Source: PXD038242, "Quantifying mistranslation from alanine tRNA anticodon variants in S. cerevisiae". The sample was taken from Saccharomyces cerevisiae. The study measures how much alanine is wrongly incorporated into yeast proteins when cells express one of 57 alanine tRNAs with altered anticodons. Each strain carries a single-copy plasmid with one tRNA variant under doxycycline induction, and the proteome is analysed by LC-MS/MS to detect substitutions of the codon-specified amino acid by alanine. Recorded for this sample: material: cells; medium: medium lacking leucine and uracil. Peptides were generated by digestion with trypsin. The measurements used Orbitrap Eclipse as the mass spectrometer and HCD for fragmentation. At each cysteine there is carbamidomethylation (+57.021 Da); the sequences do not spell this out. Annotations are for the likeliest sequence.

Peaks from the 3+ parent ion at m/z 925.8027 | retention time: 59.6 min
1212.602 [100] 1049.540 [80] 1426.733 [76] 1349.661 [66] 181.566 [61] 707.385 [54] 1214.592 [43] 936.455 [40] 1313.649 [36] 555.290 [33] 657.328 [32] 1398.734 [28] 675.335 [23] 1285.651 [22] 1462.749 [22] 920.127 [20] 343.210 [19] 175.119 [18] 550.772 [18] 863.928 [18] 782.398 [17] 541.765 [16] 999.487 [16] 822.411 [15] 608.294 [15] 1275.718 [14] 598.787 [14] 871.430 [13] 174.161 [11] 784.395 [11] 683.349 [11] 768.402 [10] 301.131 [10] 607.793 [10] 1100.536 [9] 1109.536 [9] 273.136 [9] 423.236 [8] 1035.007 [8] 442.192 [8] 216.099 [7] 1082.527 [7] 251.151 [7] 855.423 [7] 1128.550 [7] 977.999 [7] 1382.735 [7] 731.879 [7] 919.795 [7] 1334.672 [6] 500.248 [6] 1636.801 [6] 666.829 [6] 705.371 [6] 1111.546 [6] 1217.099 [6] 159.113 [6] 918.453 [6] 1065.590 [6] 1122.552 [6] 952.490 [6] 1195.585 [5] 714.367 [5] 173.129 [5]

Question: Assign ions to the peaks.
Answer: 159.113 -> a2; 175.119 -> y1; 216.099 -> internal SQ; 251.151 -> internal LH; 273.136 -> internal HY-CO; 301.131 -> internal HY; 343.210 -> b3; 423.236 -> y3; 442.192 -> internal PDQT; 500.248 -> b9 2+; 541.765 -> b10-H2O 2+; 550.772 -> b10 2+; 555.290 -> b5; 598.787 -> b11-H2O 2+; 607.793 -> b11 2+; 657.328 -> b12 2+; 675.335 -> y11 2+; 683.349 -> b6; 707.385 -> y6; 731.879 -> y12 2+; 782.398 -> b14 2+; 784.395 -> b7; 822.411 -> y7; 855.423 -> b15-NH3 2+; 863.928 -> b15 2+; 871.430 -> b8; 918.453 -> y8-H2O; 919.795 -> p-H2O 3+; 920.127 -> p-NH3 3+; 936.455 -> y8; 999.487 -> b9; 1035.007 -> b18 2+; 1049.540 -> y9; 1082.527 -> b10-H2O; 1100.536 -> b10; 1195.585 -> y10-NH3; 1212.602 -> y10; 1217.099 -> y21 2+; 1285.651 -> a12; 1313.649 -> b12; 1349.661 -> y11; 1398.734 -> a13; 1426.733 -> b13; 1462.749 -> y12

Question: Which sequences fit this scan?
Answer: SVRPDQTSQTNVLHYLNDGQVTFR, 99%